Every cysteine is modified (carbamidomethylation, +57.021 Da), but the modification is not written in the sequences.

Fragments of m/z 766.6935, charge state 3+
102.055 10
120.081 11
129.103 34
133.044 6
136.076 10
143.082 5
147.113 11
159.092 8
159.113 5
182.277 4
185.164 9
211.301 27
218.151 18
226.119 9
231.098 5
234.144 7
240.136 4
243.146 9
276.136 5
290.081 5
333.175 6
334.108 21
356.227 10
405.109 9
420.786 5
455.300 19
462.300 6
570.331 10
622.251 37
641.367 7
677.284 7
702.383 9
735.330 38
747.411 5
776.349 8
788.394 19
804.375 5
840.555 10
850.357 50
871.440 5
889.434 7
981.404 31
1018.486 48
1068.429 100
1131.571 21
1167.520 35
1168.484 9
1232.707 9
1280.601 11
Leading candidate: NKIVDAM(+15.99)TELVSMDICEDAK - very high
Modified residues: oxidation on M7
Calculated mass: 2297.0589 Da
Matched intensity: 78%
Cleavages seen: 17 of 19
Protein: Pyruvate:ferredoxin oxidoreductase (pfo, Q183B6)
Taxon: Clostridioides difficile
Residues the ladder does not order: N1-K2, C16-E17
Peak labels: 147.11 -> y1 +K, 218.15 -> y2 +A, 333.18 -> y3 +D, 622.25 -> y5 +CE, 735.33 -> y6 +I, 850.36 -> y7 +D, 981.40 -> y8 +M, 1068.43 -> y9 +S, 1167.52 -> y10 +V, 1280.60 -> y11 +L, 243.15 -> b2 +NK, 356.23 -> b3 +I, 455.30 -> b4 +V, 570.33 -> b5 +D, 641.37 -> b6 +A, 788.39 -> b7 +M(+15.99), 889.43 -> b8 +T, 1018.49 -> b9 +E, 1131.57 -> b10 +L, 129.10 -> y1-H2O, 226.12 -> b2-NH3, 871.44 -> b8-H2O, 231.10 -> int(TE), 290.08 -> int(CE), 334.11 -> int(DAM(+15.99)), 405.11 -> int(CED), 102.06 -> E immonium, 133.04 -> C(cam) immonium

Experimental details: Organism of origin: Clostridioides difficile 630. The study characterises CotL, a spore coat protein of Clostridioides difficile needed for assembly of the spore coat and exosporium. Shotgun proteomics of purified spores was used to identify spore proteins. Only one run, from strain 630 spores, is deposited here. Sample conditions: strain: 630; material: spores; extract: total spore proteins, urea 8 M. Protease for the digest: trypsin. Instrument: Q Exactive HF, HCD.